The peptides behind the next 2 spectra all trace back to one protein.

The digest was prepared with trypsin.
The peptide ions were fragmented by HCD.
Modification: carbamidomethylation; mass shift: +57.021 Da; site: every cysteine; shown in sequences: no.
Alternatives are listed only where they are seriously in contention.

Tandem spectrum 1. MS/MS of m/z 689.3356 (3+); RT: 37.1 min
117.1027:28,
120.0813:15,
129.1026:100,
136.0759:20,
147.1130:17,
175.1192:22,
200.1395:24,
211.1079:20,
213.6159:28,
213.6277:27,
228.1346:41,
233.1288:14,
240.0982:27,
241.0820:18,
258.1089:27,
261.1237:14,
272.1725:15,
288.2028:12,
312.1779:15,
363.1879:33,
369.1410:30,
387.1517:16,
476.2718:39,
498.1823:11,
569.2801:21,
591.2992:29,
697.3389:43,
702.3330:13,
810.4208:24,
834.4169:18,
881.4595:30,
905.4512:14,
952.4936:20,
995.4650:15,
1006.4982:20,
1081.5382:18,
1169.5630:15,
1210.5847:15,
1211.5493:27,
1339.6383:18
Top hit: VQEQELKSEFEQN[+0.9840]LSEK (98%)
Ions assigned:
| m/z | ion |
|---|---|
| 129.1026 | y1-H2O+ |
| 228.1346 | b2+ |
| 476.2718 | y4+ |
| 363.1879 | y3+ |
| 369.1410 | internal EQE-H2O |
| 591.2992 | y5+ |
| 1211.5493 | y10+ |
| 200.1395 | a2+ |
| 211.1079 | b2-NH3+ |
| 1339.6383 | y11+ |
| 147.1130 | y1+ |
| 387.1517 | internal EQE |
| 995.4650 | y8+ |
| 120.0813 | imm(F) |
| 702.3330 | y6-NH3+ |

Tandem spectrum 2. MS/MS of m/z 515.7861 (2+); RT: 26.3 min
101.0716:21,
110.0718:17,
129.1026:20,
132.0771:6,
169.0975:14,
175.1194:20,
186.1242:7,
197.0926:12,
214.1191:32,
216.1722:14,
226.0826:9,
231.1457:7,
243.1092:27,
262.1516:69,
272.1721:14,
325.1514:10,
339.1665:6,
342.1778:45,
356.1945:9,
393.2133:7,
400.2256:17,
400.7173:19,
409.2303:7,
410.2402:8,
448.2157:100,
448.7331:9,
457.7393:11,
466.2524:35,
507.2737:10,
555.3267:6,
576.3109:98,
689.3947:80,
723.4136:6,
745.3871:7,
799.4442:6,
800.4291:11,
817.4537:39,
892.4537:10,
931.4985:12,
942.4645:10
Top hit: VNQLKGESR (99%)
Ions assigned:
| m/z | ion |
|---|---|
| 448.2157 | y4+ |
| 576.3109 | y5+ |
| 689.3947 | y6+ |
| 262.1516 | y2+ |
| 342.1778 | b3+ |
| 817.4537 | y7+ |
| 466.2524 | y8++ |
| 214.1191 | b2+ |
| 243.1092 | internal NQ |
| 101.0716 | imm(Q) |
| 175.1194 | y1+ |
| 400.7173 | y7-NH3++ |
| 400.2256 | y7-H2O++ |
| 931.4985 | y8+ |
| 197.0926 | b2-NH3+ |
| 800.4291 | y7-NH3+ |
| 457.7393 | y8-NH3++ |
| 507.2737 | prec-NH3++ |
| 325.1514 | b3-NH3+ |
| 356.1945 | internal NQL |
| 186.1242 | a2+ |
| 409.2303 | y7++ |
| 799.4442 | y7-H2O+ |

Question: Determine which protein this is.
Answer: MICOS complex subunit MIC60 (IMMT, Q16891, Homo sapiens).

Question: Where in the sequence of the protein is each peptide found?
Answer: VQEQELKSEFEQNLSEK (500-516), VNQLKGESR (710-718).

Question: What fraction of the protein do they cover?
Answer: Sequence coverage: 26/758 residues, 3%.